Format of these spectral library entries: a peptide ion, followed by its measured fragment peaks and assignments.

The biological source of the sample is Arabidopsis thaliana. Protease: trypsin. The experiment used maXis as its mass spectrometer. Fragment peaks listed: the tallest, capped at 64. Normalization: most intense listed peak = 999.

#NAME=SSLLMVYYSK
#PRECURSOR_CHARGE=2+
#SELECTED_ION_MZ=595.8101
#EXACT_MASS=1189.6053
215.142=186
227.103=104
227.139=161
227.177=97
230.129=222
231.115=116
234.146=237 = y(2)
243.134=113
243.151=112
245.129=192
251.105=95
257.143=119
258.123=256
263.139=173
270.146=363 = b(3)-H2O
276.155=138
288.159=195 = b(3)
298.176=100
299.138=112
311.133=151
314.167=109
325.152=109
327.128=254
327.176=113
335.143=94
344.143=93
344.199=107 = int. LMV
346.181=93
349.162=157
355.166=114
359.151=111
367.159=148
371.209=103
394.180=451 = int. MVY
397.207=440 = y(3)
401.236=188 = b(4)
426.207=93
446.273=146
475.253=121
506.214=123
512.236=177
515.298=147
544.268=118
546.291=403
549.317=113
551.333=115
560.269=652 = y(4)
593.337=611
598.331=321
621.332=104
659.342=424 = y(5)
661.325=555
679.319=99
700.354=114
772.374=121 = y(6)-H2O
790.378=369 = y(6)
792.378=125
824.389=999
860.463=96
888.463=117
903.467=296 = y(7)
937.471=642
959.520=167
960.489=352
Conf.: 99%

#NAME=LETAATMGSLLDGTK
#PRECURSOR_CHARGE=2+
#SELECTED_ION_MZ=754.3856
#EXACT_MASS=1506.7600
215.138=119 = a(2)
243.132=227 = b(2)
245.186=120
300.154=128
326.170=208 = b(3)-H2O
327.155=111
344.181=155 = b(3)
389.181=166
392.181=179
403.186=112 = y(4)-NH3
415.221=117 = b(4)
420.209=174 = y(4)
425.724=116
427.229=293
435.229=109
446.234=113
490.242=181
506.223=134
510.267=127
540.312=311
543.243=126
551.255=190
558.326=188
567.299=125
568.310=109
569.280=103
618.820=127
646.322=130
664.338=401
666.274=125
687.385=368
694.345=130
705.392=268
733.407=127 = y(7)
742.360=159
752.374=397
759.345=105
764.348=128
779.367=532
790.425=387 = y(8)
815.435=278
816.422=144
843.408=110
850.444=153
878.432=999
884.391=110
921.469=568 = y(9)
944.483=211
973.500=103
988.529=114
991.525=475
1008.495=115
1022.522=490 = y(10)
1056.508=202
1057.525=113
1074.524=154
1093.558=527 = y(11)
1120.563=172
1164.593=216 = y(12)
1245.605=108
1265.643=193 = y(13)
1270.645=131
1300.698=138
1329.660=108
Conf.: 99%

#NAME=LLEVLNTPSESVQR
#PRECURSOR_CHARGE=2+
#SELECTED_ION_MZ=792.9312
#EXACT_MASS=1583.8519
226.120=62
227.176=175 = b(2)
244.093=44
272.170=67
303.180=70 = y(2)
315.166=77
324.191=43 = int. LEV-H2O
342.201=170 = int. LEV
343.160=54
356.217=584 = b(3)
416.264=64
427.290=143 = a(4)
441.205=41
442.278=51
455.287=406 = b(4)
469.302=72
489.281=71 = y(4)
523.351=55
539.278=49
539.330=58
568.373=110 = b(5)
572.303=50
586.293=202
604.298=39
626.331=44
635.335=300
652.370=62
665.386=43 = b(6)-NH3
671.336=58 = y(12)-NH3^2+
679.851=51 = y(12)^2+
682.417=61 = b(6)
687.812=42
699.373=91
700.322=50
705.360=63 = y(6)
766.430=73 = b(7)-NH3
773.909=56
774.394=56
781.398=66
783.925=100 = p-H2O^2+
785.381=41 = y(7)-NH3
785.899=43
790.428=187
795.367=107
795.452=70
795.482=66
795.935=43
802.406=999 = y(7)
830.419=227
886.451=54
903.452=459 = y(8)
918.471=87
943.502=158
999.481=207 = y(9)-H2O
1017.498=839 = y(9)
1044.552=180
1112.555=67
1112.576=58 = y(10)-H2O
1113.570=119 = y(10)-NH3
1130.580=738 = y(10)
1229.647=208 = y(11)
1269.664=143
1358.696=112 = y(12)
1384.710=45
Conf.: 99%